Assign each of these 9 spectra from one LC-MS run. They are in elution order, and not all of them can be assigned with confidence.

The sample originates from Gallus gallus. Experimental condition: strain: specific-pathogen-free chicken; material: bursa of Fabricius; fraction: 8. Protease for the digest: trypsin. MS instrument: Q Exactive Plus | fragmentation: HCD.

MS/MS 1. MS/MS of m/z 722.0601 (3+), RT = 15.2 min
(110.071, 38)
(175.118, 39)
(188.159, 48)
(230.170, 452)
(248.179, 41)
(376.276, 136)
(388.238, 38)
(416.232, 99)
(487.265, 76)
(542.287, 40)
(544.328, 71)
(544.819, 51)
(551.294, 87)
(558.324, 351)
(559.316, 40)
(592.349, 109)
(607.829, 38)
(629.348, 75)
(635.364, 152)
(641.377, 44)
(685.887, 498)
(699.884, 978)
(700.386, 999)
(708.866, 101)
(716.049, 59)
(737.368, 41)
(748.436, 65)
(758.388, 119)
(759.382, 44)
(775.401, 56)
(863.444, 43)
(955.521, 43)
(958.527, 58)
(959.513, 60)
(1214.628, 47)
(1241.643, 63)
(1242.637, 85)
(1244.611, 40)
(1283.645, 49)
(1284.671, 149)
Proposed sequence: (+229.16)-RLNEGQSSLSN(+0.98)GVTDK(+229.16) [low]
Assignments: 376.276: y1 | 592.349: y3 | 748.436: y5 | 551.294: b8 2+ | 607.829: b9 2+ | 708.866: b11 2+ | 737.368: b12 2+ | 542.287: b8-H2O 2+ | 1284.671: b10-NH3 | 716.049: precursor-H2O 3+ | 230.170: cleaved tag

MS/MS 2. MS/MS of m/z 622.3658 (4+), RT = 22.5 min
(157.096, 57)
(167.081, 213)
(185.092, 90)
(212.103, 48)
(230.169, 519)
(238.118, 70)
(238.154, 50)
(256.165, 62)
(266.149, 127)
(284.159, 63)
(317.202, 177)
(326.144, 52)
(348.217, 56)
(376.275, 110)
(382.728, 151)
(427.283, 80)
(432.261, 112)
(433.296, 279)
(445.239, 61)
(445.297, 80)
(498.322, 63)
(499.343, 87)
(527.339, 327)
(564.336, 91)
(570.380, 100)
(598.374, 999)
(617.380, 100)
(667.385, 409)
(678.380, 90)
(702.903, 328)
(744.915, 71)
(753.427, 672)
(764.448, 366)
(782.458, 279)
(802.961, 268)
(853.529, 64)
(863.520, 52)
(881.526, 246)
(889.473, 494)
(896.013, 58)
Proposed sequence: (+229.16)-SPIAPSVVTASK(+229.16)PNNMGK(+229.16) at M+1 [very high]
Assignments: 376.275: y1 | 433.296: y2 | 564.336: y3 | 678.380: y4 | 889.473: y6 | 445.239: y6 2+ | 667.385: y8 2+ | 702.903: y9 2+ | 753.427: y10 2+ | 802.961: y11 2+ | 896.013: y13 2+ | 317.202: b1 | 527.339: b3 | 598.374: b4 | 782.458: b6 | 881.526: b7 | 744.915: y10-NH3 2+ | 764.448: b6-H2O | 863.520: b7-H2O | 499.343: a3 | 570.380: a4 | 853.529: a7 | 157.096: int PS-CO | 167.081: int PS-H2O | 185.092: int PS | 212.103: int PN | 266.149: int PSV-H2O | 284.159: int PSV | 326.144: int PNN | 427.283: int SK(+229.16)-H2O | 445.297: int SK(+229.16) | 617.380: int TASK(+229.16) | 230.169: cleaved tag

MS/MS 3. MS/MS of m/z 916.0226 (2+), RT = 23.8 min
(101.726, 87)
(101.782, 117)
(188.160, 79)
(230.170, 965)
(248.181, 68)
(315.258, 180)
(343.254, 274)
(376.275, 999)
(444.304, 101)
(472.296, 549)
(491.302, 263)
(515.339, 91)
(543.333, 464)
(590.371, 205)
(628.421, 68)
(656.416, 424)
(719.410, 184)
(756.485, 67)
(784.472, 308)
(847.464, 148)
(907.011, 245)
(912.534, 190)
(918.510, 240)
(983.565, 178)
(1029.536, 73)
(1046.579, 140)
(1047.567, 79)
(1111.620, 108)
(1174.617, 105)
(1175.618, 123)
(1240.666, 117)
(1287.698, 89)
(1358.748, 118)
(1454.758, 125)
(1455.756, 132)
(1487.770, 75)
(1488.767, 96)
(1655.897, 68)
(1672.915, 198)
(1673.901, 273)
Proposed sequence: (+229.16)-LEALQQAQEVDK(+229.16) at M+1 [very high]
Assignments: 376.275: y1 | 491.302: y2 | 590.371: y3 | 719.410: y4 | 847.464: y5 | 918.510: y6 | 1046.579: y7 | 1174.617: y8 | 1287.698: y9 | 1358.748: y10 | 1487.770: y11 | 343.254: b1 | 472.296: b2 | 543.333: b3 | 656.416: b4 | 784.472: b5 | 912.534: b6 | 983.565: b7 | 1111.620: b8 | 1240.666: b9 | 1454.758: b11 | 1029.536: y7-NH3 | 315.258: a1 | 444.304: a2 | 515.339: a3 | 628.421: a4 | 756.485: a5 | 907.011: precursor-NH3 2+ | 230.170: cleaved tag | 1175.618: y8 M+1 | 1455.756: b11 M+1 | 1488.767: y11 M+1

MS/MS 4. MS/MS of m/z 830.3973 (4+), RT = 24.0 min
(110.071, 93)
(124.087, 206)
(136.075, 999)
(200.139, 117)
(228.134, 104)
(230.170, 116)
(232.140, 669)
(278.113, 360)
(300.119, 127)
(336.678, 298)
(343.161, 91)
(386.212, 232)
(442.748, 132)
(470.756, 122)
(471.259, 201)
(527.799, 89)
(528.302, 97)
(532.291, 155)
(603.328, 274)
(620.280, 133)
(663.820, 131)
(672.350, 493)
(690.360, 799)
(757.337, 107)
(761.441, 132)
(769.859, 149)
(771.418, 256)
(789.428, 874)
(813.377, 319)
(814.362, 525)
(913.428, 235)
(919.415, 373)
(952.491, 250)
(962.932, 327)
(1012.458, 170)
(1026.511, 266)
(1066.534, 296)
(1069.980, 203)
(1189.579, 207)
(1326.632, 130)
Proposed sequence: (+229.16)-GSASASVYNIDVSPDSPDHYLVGHC(+57.02)IDGR at M+1 [very high]
Assignments: 232.140: y2 | 620.280: y5 | 757.337: y6 | 814.362: y7 | 913.428: y8 | 1026.511: y9 | 1189.579: y10 | 1326.632: y11 | 663.820: y11 2+ | 769.859: y13 2+ | 813.377: y14 2+ | 919.415: y16 2+ | 962.932: y17 2+ | 1012.458: y18 2+ | 1069.980: y19 2+ | 532.291: b4 | 603.328: b5 | 690.360: b6 | 789.428: b7 | 952.491: b8 | 1066.534: b9 | 672.350: b6-H2O | 771.418: b7-H2O | 200.139: int NI-CO | 228.134: int NI | 278.113: int YN | 300.119: int SPD | 343.161: int NID | 110.071: H immonium | 136.075: Y immonium | 230.170: cleaved tag

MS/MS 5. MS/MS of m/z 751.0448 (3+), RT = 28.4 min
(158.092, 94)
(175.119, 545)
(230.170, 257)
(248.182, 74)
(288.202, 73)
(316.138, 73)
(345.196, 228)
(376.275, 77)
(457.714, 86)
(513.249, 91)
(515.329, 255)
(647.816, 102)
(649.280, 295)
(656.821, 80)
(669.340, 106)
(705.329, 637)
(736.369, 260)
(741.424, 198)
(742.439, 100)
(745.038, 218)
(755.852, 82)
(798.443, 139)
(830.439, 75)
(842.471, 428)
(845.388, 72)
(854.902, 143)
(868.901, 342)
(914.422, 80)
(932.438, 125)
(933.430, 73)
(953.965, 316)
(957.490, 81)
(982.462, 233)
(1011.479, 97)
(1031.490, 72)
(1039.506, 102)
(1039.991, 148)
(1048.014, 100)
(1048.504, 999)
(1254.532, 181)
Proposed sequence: (+229.16)-DC(+57.02)SGPVSVLQDTPEINLR and a sodium ion in place of a proton (+21.982 Da), position not fixed by the fragments [high]
Assignments: 175.119: y1 | 288.202: y2 | 515.329: y4 | 741.424: y6 | 842.471: y7 | 830.439: y15 2+ | 953.965: y17 2+ | 345.196: b1 | 649.280: b4 | 932.438: b7 | 158.092: y1-NH3 | 914.422: b7-H2O | 745.038: precursor-H2O 3+ | 230.170: cleaved tag

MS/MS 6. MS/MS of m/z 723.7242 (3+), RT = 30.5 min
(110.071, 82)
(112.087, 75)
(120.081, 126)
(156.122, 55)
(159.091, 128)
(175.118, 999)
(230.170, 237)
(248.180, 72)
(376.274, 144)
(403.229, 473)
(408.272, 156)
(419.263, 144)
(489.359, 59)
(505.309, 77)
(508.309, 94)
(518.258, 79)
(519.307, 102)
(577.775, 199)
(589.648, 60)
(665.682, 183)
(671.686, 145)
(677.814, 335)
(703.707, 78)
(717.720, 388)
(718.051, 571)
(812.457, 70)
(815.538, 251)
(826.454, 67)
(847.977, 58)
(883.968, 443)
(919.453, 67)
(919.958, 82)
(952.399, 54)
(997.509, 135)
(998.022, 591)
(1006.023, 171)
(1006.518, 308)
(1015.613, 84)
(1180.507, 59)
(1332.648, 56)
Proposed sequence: none found

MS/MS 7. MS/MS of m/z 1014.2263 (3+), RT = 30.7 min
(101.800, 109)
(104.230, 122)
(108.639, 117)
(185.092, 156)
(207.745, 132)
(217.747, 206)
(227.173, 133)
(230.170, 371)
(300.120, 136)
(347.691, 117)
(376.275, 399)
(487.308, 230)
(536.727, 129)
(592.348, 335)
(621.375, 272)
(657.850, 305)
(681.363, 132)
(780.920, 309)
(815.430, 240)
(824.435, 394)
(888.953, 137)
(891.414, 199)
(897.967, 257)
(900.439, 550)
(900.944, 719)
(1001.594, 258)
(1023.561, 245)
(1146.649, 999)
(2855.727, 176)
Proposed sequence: (+229.16)-K(+229.16)EDGIPNSFNSFVPSDIISSAK(+229.16) at M+1 [high]
Assignments: 376.275: y1 | 621.375: y4 | 1146.649: y9 | 1001.594: b5 | 780.920: b10 2+ | 824.435: b11 2+ | 897.967: b12 2+ | 815.430: b11-H2O 2+ | 888.953: b12-H2O 2+ | 185.092: int PS | 227.173: int II | 300.120: int PSD | 230.170: cleaved tag

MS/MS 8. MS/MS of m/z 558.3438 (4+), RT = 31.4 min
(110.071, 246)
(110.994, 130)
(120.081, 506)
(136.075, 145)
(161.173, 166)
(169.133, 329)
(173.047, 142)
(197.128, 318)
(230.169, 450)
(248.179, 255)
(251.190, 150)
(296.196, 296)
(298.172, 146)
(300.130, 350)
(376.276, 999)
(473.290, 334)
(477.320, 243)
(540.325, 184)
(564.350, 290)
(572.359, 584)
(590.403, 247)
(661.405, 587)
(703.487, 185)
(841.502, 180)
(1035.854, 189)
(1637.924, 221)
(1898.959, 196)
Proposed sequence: (+229.16)-SVGVLSSVTPVVLTPSTK(+229.16) at M+1 [high]
Assignments: 376.276: y1 | 477.320: y2 | 564.350: y3 | 661.405: y4 | 473.290: b3 | 572.359: b4 | 841.502: b7-H2O | 296.196: int PVV | 298.172: int VTP | 230.169: cleaved tag

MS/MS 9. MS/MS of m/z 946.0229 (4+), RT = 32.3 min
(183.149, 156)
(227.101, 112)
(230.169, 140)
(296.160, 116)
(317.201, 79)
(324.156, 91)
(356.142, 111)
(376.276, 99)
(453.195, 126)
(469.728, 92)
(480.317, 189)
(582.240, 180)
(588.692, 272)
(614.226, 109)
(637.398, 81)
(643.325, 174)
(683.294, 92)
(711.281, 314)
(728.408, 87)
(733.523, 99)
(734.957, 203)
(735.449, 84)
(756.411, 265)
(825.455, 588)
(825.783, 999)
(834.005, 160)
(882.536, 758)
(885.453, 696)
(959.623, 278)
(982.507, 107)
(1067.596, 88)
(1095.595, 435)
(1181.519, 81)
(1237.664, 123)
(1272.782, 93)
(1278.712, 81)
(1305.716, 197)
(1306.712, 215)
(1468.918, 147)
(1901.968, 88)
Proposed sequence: (+229.16)-SYYLEPLPLPPEEEEPPTPVALEPEK(+229.16)K(+229.16) at M+2 [very high]
Assignments: 376.276: y1 | 733.523: y2 | 959.623: y4 | 480.317: y4 2+ | 1272.782: y7 | 1468.918: y9 | 734.957: y9 2+ | 834.005: y11 2+ | 882.536: y12 2+ | 588.692: y12 3+ | 1237.664: y18 2+ | 825.455: y18 3+ | 317.201: b1 | 643.325: b3 | 756.411: b4 | 885.453: b5 | 982.507: b6 | 1095.595: b7 | 1305.716: b9 | 1067.596: y15-NH3 2+ | 227.101: int EP | 296.160: int PPT | 324.156: int PPE | 356.142: int PEE | 453.195: int PPEE | 582.240: int PPEEE | 614.226: int PEEEE | 711.281: int PPEEEE | 230.169: cleaved tag | 825.783: y18 3+ M+1 | 1306.712: b9 M+1